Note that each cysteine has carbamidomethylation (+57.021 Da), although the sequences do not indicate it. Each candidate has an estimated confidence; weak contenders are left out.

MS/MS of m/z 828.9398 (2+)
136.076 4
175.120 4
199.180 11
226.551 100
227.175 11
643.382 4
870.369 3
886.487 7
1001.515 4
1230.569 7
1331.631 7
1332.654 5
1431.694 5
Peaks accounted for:
  175.120 y1
  643.382 y6
  886.487 y8
  1001.515 y9
  1230.569 y11
  1331.631 y12
  227.175 b2
  199.180 a2
Putative peptide: ILVTNDDGWAVANIR (prob. 0.99)
Mass error: +1.2 ppm
Explained intensity: 32%
Backbone bonds with an ion: 7 of 14
From protein: Survival protein SurE-like phosphatase/nucleotidase domain-containing protein (FOMPIDRAFT_1016764, S8FP20)
Position in protein: 24-38
Observed mass: 1655.865 Da

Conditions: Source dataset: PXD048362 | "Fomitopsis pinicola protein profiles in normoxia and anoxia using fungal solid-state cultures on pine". Sample from Fomitopsis pinicola. Proteins were proteolysed with trypsin. Which instrument? Orbitrap Exploris 480.